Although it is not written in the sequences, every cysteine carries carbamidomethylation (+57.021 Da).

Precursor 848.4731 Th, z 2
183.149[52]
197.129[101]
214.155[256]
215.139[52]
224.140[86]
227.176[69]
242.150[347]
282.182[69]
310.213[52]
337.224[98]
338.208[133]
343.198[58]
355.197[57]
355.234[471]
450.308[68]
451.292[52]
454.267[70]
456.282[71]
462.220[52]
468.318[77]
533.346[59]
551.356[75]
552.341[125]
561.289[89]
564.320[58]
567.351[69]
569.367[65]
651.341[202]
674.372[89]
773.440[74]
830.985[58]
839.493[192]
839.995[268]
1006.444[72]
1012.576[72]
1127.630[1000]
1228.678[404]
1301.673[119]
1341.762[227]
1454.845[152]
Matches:
  ALPLPQFDTINLPEK (prob. 60%)
Observed mass: 1694.932 Da
Annotation: 282.182 is b3; 355.197 is y3-H2O; 651.341 is y11^2; 1301.673 is y11
Likely also present: QLLLTPSAVVIVEDAK (2+, m/z 848.50): 242.150 is b2; 355.234 is b3; 462.220 is y4; 468.318 is b4; 561.289 is y5; 569.367 is b5; 674.372 is y6; 773.440 is y7; 1127.630 is y11; 1228.678 is y12; 1341.762 is y13; 1454.845 is y14

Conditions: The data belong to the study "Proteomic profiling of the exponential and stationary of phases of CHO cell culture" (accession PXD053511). Species of origin: Cricetulus griseus. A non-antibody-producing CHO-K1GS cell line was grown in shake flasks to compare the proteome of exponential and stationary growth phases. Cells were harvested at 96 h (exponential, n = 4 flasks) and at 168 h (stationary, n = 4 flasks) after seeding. The sample: strain: CHO-K1GS (non-antibody producing); material: cell pellet; medium: CD FortiCHO with 4 mM L-glutamine; treatment: cycloheximide before harvest; dose: 100 µg/ml for 5 min; time: 96 h (exponential phase). Digestion was done with trypsin. Fragmentation by HCD; spectra measured on Orbitrap Eclipse.